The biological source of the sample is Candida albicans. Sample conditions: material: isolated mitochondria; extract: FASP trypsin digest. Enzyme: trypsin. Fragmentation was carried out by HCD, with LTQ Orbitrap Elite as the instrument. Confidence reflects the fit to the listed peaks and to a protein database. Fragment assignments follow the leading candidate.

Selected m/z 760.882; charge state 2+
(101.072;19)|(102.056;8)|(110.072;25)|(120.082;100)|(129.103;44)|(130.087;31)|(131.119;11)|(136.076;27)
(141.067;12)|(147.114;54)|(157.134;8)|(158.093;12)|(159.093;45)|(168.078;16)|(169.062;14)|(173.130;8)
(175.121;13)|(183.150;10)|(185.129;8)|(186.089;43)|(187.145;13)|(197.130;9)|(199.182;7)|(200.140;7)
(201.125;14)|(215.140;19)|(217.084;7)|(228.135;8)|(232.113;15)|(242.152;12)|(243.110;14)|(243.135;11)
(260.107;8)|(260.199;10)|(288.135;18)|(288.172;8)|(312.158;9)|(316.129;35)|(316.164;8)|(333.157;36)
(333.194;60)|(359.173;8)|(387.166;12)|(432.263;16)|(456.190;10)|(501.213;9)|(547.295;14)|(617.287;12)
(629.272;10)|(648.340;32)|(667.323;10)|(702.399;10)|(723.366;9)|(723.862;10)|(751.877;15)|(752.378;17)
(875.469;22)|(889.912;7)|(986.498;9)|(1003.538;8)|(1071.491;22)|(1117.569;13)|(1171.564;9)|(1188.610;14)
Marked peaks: 147.11 = y_1, 333.19 = y_2, 432.26 = y_3, 547.30 = y_4, 648.34 = y_5, 875.47 = y_7, 1117.57 = y_9, 1188.61 = y_10, 186.09 = b_2, 333.16 = b_3, 129.10 = y_1-H2O, 130.09 = y_1-NH3, 316.16 = y_2-NH3, 986.50 = y_8-NH3, 168.08 = b_2-H2O, 169.06 = b_2-NH3, 316.13 = b_3-NH3, 387.17 = b_4-NH3, 501.21 = b_5-NH3, 629.27 = b_6-NH3, 1071.49 = b_10-H2O, 101.07 = a_1, 158.09 = a_2, 751.88 = precursor-H2O 2+, 752.38 = precursor-NH3 2+, 187.15 = internal IT-CO, 197.13 = internal IT-H2O, 200.14 = internal NI-CO, 215.14 = internal IT, 217.08 = internal TD, 228.14 = internal NI, 243.11 = internal NQ, 120.08 = imm. F, 159.09 = imm. W
Proposed sequence: QGFANQNITDVWK
Confidence: very high
Other contenders: none in contention
Mods: none
Chemical formula: C68H101N19O21
Matched intensity: 70%
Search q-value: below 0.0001
Protein's organism: Candida albicans
Observed mass: 1519.749 Da
Order taken from the database: Q1-G2, N5-Q6, N7-I8